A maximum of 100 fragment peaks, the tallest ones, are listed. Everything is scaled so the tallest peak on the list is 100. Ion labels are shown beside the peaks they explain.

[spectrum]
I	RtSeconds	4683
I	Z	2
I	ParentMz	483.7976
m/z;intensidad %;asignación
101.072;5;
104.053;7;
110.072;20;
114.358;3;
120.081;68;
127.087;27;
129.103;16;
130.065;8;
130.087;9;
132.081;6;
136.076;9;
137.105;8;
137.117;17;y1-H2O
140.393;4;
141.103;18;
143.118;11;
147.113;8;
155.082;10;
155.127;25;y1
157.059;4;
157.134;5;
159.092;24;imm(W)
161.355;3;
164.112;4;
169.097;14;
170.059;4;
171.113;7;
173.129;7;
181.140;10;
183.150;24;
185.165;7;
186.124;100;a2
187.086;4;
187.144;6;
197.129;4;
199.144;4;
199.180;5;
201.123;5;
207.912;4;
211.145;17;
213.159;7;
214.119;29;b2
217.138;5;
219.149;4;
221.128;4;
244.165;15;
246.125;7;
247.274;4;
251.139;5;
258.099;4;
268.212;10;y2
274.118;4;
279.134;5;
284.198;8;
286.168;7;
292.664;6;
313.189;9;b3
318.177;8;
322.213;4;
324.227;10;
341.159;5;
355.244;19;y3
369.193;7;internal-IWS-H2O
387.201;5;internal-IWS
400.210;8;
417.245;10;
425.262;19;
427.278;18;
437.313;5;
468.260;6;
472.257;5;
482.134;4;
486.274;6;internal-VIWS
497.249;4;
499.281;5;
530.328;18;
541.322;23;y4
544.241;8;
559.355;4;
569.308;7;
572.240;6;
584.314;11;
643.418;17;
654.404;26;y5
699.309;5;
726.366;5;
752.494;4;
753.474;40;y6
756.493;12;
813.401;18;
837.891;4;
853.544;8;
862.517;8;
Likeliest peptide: NVVIWSIK[+8.0142]
Assignment confidence: 99%
Alternatives: none
PTMs: a heavy SILAC label on K8
Elemental formula: C40[13C]6H75N9[15N]2O11
Theoretical neutral mass: 965.5790 Da
Mass error: +1.8 ppm
Share of listed intensity explained: 32%
Bonds covered: 6 of 7
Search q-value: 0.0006
Protein's organism: Homo sapiens
Measured neutral mass: 965.581 Da
Order not shown by the fragments: N1-V2

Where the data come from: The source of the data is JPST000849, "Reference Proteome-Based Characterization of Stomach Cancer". The sample derives from Homo sapiens. Sample conditions: strain: SNU-1; material: cells; health: stomach cancer; fraction: fraction 7. Cleaved with trypsin. Setup: Q Exactive, HCD.